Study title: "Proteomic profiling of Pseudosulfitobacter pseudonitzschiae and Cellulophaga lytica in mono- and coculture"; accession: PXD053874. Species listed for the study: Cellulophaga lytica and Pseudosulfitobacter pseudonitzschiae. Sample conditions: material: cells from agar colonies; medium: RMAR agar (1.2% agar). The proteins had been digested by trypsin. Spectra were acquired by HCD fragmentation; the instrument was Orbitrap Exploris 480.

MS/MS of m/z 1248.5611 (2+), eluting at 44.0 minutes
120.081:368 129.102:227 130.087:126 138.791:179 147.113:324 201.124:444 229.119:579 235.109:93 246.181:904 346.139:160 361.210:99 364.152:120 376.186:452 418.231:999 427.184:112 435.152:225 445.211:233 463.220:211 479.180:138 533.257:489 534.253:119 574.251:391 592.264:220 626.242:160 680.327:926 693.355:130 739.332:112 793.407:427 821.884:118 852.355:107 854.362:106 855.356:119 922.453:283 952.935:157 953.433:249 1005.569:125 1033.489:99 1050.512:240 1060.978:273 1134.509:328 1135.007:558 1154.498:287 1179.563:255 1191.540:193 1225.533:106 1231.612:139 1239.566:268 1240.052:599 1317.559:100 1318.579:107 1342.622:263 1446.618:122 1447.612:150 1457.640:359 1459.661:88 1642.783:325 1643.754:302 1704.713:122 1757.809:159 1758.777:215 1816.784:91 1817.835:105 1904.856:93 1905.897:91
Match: DIFSEFDGKDYEQEIFDGDVK - 0.99
Formula: C112H158N24O41 | Theoretical neutral mass: 2495.1016 Da | Explained intensity: 85% | Backbone bonds with an ion: 18 of 20 | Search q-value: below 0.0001 | Protein: oxoglutarate dehydrogenase (succinyl-transferring) (Celly_1820, F0RC09) | Species: Cellulophaga lytica | Order not shown by the fragments: D1-I2, G8-K9
Fragment assignments:
m/z 120.081: imm F
m/z 129.102: y1-H2O
m/z 130.087: y1-NH3
m/z 147.113: y1
m/z 201.124: a2
m/z 229.119: b2
m/z 235.109: internal FS
m/z 246.181: y2
m/z 346.139: internal FSE-H2O
m/z 361.210: y3
m/z 364.152: internal FSE
m/z 376.186: b3
m/z 418.231: y4
m/z 435.152: internal FDGD
m/z 445.211: b4-H2O
m/z 463.220: b4
m/z 479.180: internal SEFD
m/z 533.257: y5
m/z 574.251: b5-H2O
m/z 592.264: b5
m/z 680.327: y6
m/z 739.332: b6
m/z 793.407: y7
m/z 821.884: y14²⁺
m/z 852.355: b14²⁺
m/z 854.362: b7
m/z 922.453: y8
m/z 952.935: y16²⁺
m/z 953.433: y16²⁺+i
m/z 1033.489: y9-NH3
m/z 1050.512: y9
m/z 1060.978: y18²⁺
m/z 1134.509: y19²⁺
m/z 1135.007: y19²⁺+i
m/z 1154.498: b10
m/z 1179.563: y10
m/z 1239.566: p-H2O²⁺
m/z 1240.052: p-NH3²⁺
m/z 1317.559: b11
m/z 1342.622: y11
m/z 1446.618: b12
m/z 1447.612: b12+i
m/z 1457.640: y12
m/z 1642.783: y14
m/z 1757.809: y15
m/z 1816.784: b15
m/z 1904.856: y16